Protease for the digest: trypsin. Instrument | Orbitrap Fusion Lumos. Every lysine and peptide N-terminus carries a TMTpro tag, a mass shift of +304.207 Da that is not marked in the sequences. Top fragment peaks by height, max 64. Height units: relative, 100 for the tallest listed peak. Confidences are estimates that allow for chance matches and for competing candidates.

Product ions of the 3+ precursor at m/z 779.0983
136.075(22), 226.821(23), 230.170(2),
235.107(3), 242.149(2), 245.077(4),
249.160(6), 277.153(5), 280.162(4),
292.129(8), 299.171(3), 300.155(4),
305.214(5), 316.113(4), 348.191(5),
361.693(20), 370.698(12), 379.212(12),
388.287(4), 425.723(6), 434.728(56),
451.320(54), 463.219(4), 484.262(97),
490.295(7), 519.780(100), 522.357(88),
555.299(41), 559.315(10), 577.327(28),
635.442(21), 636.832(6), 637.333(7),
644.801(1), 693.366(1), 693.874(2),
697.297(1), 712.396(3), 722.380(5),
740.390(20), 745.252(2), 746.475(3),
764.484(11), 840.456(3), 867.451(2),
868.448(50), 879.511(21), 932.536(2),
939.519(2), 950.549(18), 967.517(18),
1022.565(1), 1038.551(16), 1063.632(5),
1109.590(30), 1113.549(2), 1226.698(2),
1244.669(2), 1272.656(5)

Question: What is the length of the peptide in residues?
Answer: Peptide length = 16 residues.

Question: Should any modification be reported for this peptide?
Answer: Negative.

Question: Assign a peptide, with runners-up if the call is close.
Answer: NASYQVAAYLADEIAK 0.99

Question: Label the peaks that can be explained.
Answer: 136.08: imm Y | 235.11: int AY | 242.15: int VAA | 245.08: int DE | 249.16: int YL-CO | 277.15: int YL | 292.13: int YQ | 299.17: int QVA | 300.16: int LAD | 305.21: tag ion | 316.11: int ADE | 348.19: int AYL | 451.32: y1 | 463.22: int YLAD | 490.30: b2 | 522.36: y2 | 559.32: b3-H2O | 577.33: b3 | 635.44: y3 | 712.40: a4 | 722.38: b4-H2O | 740.39: b4 | 746.48: y4-H2O | 764.48: y4 | 840.46: a5 | 868.45: b5 | 879.51: y5 | 932.54: y6-H2O | 939.52: a6 | 950.55: y6 | 967.52: b6 | 1038.55: b7 | 1063.63: y7 | 1109.59: b8 | 1226.70: y8 | 1244.67: a9 | 1272.66: b9

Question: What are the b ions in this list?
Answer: b2, b3, b4, b5, b6, b7, b8 and b9.

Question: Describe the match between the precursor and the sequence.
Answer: By calculation the m/z is 779.0978, which means an error of +0.6 ppm.

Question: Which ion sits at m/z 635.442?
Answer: m/z 635.442 is labelled y3, which refers to the last 3 residues (IAK), charge 1+.